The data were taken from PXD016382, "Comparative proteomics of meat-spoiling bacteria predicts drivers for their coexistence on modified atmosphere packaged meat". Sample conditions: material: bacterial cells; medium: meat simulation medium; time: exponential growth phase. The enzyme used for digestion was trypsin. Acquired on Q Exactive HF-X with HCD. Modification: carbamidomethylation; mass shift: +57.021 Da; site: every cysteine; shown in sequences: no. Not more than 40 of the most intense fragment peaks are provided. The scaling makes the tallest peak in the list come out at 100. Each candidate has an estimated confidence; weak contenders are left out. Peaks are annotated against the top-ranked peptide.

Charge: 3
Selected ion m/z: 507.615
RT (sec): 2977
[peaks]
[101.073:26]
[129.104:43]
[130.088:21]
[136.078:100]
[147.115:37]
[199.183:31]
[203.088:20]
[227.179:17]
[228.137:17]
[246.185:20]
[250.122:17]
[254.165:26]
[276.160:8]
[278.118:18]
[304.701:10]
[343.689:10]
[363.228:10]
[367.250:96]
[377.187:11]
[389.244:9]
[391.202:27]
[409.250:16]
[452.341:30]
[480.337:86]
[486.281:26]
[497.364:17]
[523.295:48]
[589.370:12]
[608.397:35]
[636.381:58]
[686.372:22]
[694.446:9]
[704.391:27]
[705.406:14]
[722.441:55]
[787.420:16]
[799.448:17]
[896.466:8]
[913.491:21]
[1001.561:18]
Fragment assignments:
147.115 → y(1) +K
276.160 → y(2) +E
389.244 → y(3) +L
589.370 → y(5) +SL
704.391 → y(6) +D
1001.561 → y(9) +PSI
129.104 → y(1)-H2O
130.088 → y(1)-NH3
686.372 → y(6)-H2O
486.281 → prec-CH4SO^3+
Peptide call: MM[+15.9949]IKPSIDSLLEK [0.55] or M[+15.9949]MIKPSIDSLLEK [0.35]
From protein: DNA-directed RNA polymerase subunit omega (rpoZ, A0A291KIU7)
Species: Brochothrix thermosphacta
Another precursor seems to contribute: RPLIQNYLNYVK, 3+, precursor 507.63. Ions: y(2) 246.185, b(2) 254.165, b(3) 367.250, y(3) 409.250, b(4) 480.337, y(4) 523.295, b(5) 608.397, y(5) 636.381, b(6) 722.441, y(6) 799.448, y(7) 913.491